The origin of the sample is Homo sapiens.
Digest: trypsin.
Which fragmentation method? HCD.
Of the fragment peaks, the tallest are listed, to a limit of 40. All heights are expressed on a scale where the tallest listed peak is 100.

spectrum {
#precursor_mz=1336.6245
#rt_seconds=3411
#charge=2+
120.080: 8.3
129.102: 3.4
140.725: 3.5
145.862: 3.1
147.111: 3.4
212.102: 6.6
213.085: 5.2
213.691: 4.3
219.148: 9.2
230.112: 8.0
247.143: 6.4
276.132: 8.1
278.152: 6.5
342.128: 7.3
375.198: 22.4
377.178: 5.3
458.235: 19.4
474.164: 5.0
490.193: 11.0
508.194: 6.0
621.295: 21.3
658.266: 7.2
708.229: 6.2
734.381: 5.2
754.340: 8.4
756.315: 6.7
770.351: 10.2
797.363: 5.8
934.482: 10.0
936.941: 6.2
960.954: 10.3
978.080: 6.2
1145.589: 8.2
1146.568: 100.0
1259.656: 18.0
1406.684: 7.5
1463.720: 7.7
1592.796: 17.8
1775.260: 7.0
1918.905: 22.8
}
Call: VFQTYDPEDNGFIPDSLLEDVMK
Confidence: high, 99%
Not ruled out: n/a
Mods: none | Error: -0.7 ppm | Intensity explained: 70% | Cleavages seen: 11 of 22 | Stretches of unproven order: V1-F2, T4-D6, P7-N10, G11-F12, P14-D15, S16-L17, E19-V21
Labelled peaks:
* 120.080 = F immonium
* 129.102 = y(1)-H2O
* 147.111 = y(1)
* 212.102 = int. QT-H2O
* 213.085 = int. DP
* 219.148 = a(2)
* 230.112 = int. QT
* 247.143 = b(2)
* 276.132 = int. FQ
* 278.152 = y(2)
* 342.128 = int. DPE
* 375.198 = b(3)
* 377.178 = int. FQT
* 458.235 = b(4)-H2O
* 621.295 = y(5)
* 734.381 = y(6)
* 754.340 = b(6)
* 934.482 = y(8)
* 1146.568 = y(10)
* 1259.656 = y(11)
* 1463.720 = y(13)
* 1918.905 = y(17)